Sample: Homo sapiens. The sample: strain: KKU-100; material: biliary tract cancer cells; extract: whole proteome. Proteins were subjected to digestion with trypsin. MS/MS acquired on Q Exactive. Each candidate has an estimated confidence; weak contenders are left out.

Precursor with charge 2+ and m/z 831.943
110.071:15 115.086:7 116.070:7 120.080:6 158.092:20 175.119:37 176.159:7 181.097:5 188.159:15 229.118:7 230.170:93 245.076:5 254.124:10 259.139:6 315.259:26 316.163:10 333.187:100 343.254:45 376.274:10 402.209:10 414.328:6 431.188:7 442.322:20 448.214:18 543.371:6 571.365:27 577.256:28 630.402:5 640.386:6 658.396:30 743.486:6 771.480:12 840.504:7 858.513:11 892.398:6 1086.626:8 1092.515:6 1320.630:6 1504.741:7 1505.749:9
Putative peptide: [TMT6plex]-LVESISLDEN[Deamidated]GTR
Probability: 99%
Not ruled out: none found
Modified residues: a TMT 6/10/11-plex tag on the N-terminus and deamidation on N10 | Chemical formula: C67[13C]4H120N17[15N]O27 | Calculated mass: 1661.8675 Da | Bonds covered: 10 of 12 | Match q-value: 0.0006 | Source protein: E3 ubiquitin-protein ligase RNF213 (RNF213, Q63HN8) | Location: 2601-2613 | Organism: Homo sapiens | Precursor neutral mass: 1661.871 Da | Order taken from the database: L7-D8, G11-T12
Matched peaks:
110.071 15 none
115.086 7 none
116.070 7 none
120.080 6 none
158.092 20 y(1)-17
175.119 37 y(1)
176.159 7 none
181.097 5 none
188.159 15 none
229.118 7 int VE
230.170 93 whole tag
245.076 5 int DE
254.124 10 none
259.139 6 y(2)-17
315.259 26 a(1)
316.163 10 y(3)-17
333.187 100 y(3)
343.254 45 b(1)
376.274 10 none
402.209 10 none
414.328 6 a(2)
431.188 7 y(4)-17
442.322 20 b(2)
448.214 18 y(4)
543.371 6 a(3)
571.365 27 b(3)
577.256 28 y(5)
630.402 5 a(4)
640.386 6 b(4)-18
658.396 30 b(4)
743.486 6 a(5)
771.480 12 b(5)
840.504 7 b(6)-18
858.513 11 b(6)
892.398 6 y(8)
1086.626 8 b(8)
1092.515 6 y(10)
1320.630 6 y(12)
1504.741 7 none
1505.749 9 none